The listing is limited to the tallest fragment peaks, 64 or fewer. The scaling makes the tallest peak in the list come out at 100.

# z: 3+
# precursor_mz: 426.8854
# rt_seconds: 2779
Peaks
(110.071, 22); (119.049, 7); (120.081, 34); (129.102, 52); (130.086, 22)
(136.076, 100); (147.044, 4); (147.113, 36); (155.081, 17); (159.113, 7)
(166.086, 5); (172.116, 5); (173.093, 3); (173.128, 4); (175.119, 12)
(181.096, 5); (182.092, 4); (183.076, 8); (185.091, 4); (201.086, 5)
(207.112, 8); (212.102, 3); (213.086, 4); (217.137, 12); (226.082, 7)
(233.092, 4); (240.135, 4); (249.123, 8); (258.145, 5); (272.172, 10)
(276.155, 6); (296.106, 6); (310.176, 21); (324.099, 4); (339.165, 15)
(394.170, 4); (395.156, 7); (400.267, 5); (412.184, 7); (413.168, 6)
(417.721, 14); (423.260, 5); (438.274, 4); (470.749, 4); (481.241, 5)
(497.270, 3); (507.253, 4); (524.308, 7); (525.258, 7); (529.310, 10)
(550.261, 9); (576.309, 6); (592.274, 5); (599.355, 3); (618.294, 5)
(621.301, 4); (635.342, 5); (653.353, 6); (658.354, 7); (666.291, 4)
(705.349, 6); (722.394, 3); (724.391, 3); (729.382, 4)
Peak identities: y1 175.119, y2 272.172, y3 400.267, y4 529.310, y5 658.354, y6 729.382, y8 2+ 470.749, b2 226.082, b3 339.165, b5 550.261, b6 621.301
Assignment: QD[Dehydrated]LPNAEEKPR (confidence 40%) or something unlisted (confidence 60%)

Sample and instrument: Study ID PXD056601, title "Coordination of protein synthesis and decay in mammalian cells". Derived from Mus musculus. Digestion: trypsin. The peptide ions were fragmented by HCD; the mass spectrometer was Orbitrap Exploris 480.